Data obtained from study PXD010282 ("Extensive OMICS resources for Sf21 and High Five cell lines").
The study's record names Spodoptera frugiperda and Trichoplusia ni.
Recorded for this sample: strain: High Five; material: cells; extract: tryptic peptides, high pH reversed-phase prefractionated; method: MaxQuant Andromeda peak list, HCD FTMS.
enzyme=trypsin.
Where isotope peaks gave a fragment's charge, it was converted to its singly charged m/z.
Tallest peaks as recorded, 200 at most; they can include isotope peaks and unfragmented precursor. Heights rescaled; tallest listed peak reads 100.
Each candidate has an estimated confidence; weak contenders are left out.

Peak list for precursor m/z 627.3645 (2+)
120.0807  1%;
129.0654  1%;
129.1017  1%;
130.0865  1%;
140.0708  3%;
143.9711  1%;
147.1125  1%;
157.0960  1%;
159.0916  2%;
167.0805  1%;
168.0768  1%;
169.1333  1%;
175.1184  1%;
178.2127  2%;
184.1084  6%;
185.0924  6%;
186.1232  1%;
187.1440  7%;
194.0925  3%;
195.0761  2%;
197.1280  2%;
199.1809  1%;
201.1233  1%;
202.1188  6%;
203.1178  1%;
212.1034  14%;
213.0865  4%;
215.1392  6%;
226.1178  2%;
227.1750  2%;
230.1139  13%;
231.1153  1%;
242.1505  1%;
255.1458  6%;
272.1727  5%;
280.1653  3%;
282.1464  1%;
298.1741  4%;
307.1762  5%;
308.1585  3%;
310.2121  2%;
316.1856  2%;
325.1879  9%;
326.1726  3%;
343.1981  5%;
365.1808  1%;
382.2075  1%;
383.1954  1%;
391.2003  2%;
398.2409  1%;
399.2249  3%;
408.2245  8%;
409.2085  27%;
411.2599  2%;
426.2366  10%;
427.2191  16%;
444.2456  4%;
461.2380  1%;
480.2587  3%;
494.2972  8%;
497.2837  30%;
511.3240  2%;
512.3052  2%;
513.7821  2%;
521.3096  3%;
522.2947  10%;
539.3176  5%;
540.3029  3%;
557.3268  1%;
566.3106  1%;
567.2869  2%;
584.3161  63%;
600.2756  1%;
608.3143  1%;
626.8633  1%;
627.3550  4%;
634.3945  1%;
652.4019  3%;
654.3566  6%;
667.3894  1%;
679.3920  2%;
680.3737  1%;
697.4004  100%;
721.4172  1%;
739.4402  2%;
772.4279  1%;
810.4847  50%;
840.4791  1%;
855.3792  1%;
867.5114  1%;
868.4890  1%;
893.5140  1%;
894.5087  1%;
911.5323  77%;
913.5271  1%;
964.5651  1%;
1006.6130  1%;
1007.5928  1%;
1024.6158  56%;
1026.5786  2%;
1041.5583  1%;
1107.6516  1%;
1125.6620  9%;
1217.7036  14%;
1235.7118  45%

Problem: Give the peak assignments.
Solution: 157.0960 -> internal-SP-CO | 167.0805 -> internal-SP-H2O | 175.1184 -> y1 | 185.0924 -> internal-SP | 187.1440 -> internal-TL-CO | 197.1280 -> internal-TL-H2O | 199.1809 -> internal-IL-CO | 201.1233 -> internal-LS | 202.1188 -> a2 | 212.1034 -> b2-H2O | 213.0865 -> b2-NH3 | 215.1392 -> internal-TL | 226.1178 -> internal-PQ | 227.1750 -> internal-IL | 230.1139 -> b2 | 231.1153 -> b2+i | 255.1458 -> y2-NH3 | 272.1727 -> y2 | 280.1653 -> internal-LSP-H2O | 298.1741 -> internal-LSP | 316.1856 -> internal-TLT | 325.1879 -> b3-H2O | 326.1726 -> b3-NH3 | 343.1981 -> b3 | 411.2599 -> internal-ILSP | 426.2366 -> b4-H2O | 427.2191 -> b4-NH3 | 444.2456 -> b4 | 480.2587 -> y4-NH3 | 497.2837 -> y4 | 539.3176 -> b5-H2O | 540.3029 -> b5-NH3 | 557.3268 -> b5 | 566.3106 -> y5-H2O | 567.2869 -> y5-NH3 | 584.3161 -> y5 | 652.4019 -> b6-H2O | 679.3920 -> y6-H2O | 680.3737 -> y6-NH3 | 697.4004 -> y6 | 739.4402 -> b7-H2O | 810.4847 -> y7 | 893.5140 -> y8-H2O | 894.5087 -> y8-NH3 | 911.5323 -> y8 | 1006.6130 -> y9-H2O | 1007.5928 -> y9-NH3 | 1024.6158 -> y9 | 1107.6516 -> y10-H2O | 1125.6620 -> y10

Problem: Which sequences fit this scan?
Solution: QTLTILSPQPR (almost certain)

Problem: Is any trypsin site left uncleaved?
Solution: None were missed.

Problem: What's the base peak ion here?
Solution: m/z 697.4004 represents y6, namely the last 6 residues (LSPQPR), charge 1+.